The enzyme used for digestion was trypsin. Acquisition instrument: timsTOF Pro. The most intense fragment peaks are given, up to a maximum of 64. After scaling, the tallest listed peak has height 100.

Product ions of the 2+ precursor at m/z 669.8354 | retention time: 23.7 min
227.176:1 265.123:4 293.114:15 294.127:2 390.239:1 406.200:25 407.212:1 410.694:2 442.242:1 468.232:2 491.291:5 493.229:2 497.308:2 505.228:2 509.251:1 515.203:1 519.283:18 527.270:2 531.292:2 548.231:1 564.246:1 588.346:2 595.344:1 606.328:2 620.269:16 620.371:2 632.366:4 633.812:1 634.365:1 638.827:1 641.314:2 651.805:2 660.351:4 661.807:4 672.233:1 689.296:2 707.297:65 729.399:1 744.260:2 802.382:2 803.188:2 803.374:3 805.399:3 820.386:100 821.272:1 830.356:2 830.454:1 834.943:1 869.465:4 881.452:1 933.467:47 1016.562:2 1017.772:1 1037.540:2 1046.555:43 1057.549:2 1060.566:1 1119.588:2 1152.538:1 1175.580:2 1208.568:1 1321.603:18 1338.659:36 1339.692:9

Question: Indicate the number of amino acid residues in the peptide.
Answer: Residues: 11.

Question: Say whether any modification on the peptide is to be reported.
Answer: No modifications to list.

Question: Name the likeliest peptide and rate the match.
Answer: YELIISNSEDR
Probability: 0.99
Could also be: none close

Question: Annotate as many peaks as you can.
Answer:
| m/z | ion |
|---|---|
| 620.269 | y5 |
| 707.297 | y6 |
| 820.386 | y7 |
| 410.694 | y7^2 |
| 933.467 | y8 |
| 1046.555 | y9 |
| 1175.580 | y10 |
| 293.114 | b2 |
| 406.200 | b3 |
| 519.283 | b4 |
| 632.366 | b5 |
| 689.296 | y6-H2O |
| 802.382 | y7-H2O |
| 265.123 | a2 |
| 491.291 | a4 |
| 1338.659 | precursor |
| 227.176 | int. LI |